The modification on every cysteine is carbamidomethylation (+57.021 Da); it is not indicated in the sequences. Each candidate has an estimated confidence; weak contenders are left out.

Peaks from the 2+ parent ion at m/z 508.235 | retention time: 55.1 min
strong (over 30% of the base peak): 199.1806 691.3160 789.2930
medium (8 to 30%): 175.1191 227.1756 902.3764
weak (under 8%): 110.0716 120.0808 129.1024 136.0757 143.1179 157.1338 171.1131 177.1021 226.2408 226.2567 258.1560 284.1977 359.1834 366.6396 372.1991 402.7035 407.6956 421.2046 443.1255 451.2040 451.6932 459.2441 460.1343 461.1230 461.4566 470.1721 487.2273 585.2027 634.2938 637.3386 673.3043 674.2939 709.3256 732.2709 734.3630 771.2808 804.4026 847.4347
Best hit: IIGFDNT[+79.9663]R [secure, 99%]
PTMs: phosphorylation on T7
Elemental formula: C41H67N12O16P
Explained intensity: 89%
Precursor neutral mass: 1014.455 Da
Order taken from the database: N6-T7
Annotated peaks:
120.0808: imm. F
143.1179: int. IG-CO
171.1131: int. IG
175.1191: y1
199.1806: a2
227.1756: b2
258.1560: y2-H3PO4
284.1977: b3
366.6396: y5++
372.1991: y3-H3PO4
402.7035: y7-H3PO4++
451.6932: y7++
459.2441: p-H3PO4++
470.1721: y3
487.2273: y4-H3PO4
585.2027: y4
634.2938: y5-H3PO4
691.3160: y6-H3PO4
732.2709: y5
771.2808: y6-H2O
789.2930: y6
804.4026: y7-H3PO4
902.3764: y7

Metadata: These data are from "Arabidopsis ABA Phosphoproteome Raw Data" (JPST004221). Sample species: Arabidopsis thaliana. The study tracks how the Arabidopsis phosphoproteome responds to abscisic acid over time in shoots and roots. Two-week-old wild-type Col-0 seedlings were treated with 50 µM ABA for 0, 15, 30 and 90 min, with three independent biological replicates per condition. Proteins were cut into peptides with trypsin. Acquisition: HCD on Q Exactive.